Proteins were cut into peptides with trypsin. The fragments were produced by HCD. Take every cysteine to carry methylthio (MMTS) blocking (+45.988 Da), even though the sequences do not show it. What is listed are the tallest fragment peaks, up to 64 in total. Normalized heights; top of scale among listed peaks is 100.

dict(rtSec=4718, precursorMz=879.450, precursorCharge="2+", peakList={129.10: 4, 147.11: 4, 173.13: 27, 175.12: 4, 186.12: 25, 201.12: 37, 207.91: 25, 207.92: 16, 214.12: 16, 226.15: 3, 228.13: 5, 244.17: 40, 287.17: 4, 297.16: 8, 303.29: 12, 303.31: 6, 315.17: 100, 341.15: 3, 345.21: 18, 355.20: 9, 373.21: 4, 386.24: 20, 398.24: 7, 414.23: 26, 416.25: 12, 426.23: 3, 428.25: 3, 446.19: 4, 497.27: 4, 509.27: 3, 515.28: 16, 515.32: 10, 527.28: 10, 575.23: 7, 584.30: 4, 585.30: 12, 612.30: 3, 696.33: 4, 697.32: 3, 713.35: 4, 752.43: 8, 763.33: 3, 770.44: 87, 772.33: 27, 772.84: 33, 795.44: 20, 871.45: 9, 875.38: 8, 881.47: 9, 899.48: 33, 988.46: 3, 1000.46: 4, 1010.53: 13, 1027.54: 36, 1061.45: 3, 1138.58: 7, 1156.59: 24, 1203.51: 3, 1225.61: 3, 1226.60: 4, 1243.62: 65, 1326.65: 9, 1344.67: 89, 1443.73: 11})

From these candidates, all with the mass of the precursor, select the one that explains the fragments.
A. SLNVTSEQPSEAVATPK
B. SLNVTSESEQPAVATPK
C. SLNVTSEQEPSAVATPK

C

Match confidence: very high
Assigned peaks: y1 (147.11); y2 (244.17); y3 (345.21); y4 (416.25); y5 (515.32); y8 (770.44); y9 (899.48); y10 (1027.54); y11 (1156.59); y12 (1243.62); y13 (1344.67); y14 (1443.73); b2 (201.12); b3 (315.17); b4 (414.23); b5 (515.28); b9 (988.46); y1-H2O (129.10); y2-H2O (226.15); y4-H2O (398.24); y8-H2O (752.43); y9-H2O (881.47); y11-H2O (1138.58); y12-H2O (1225.61); y13-H2O (1326.65); b3-H2O (297.16); b5-H2O (497.27); b6-H2O (584.30); b7-H2O (713.35); a2 (173.13); a3 (287.17); a4 (386.24); internal-NV-CO (186.12); internal-NV (214.12); internal-LN (228.13); internal-PSAV (355.20); internal-PSAVA (426.23); internal-LNVT (428.25); internal-TSEQ (446.19); internal-PSAVAT (527.28); y12-H2O isotope (1226.60)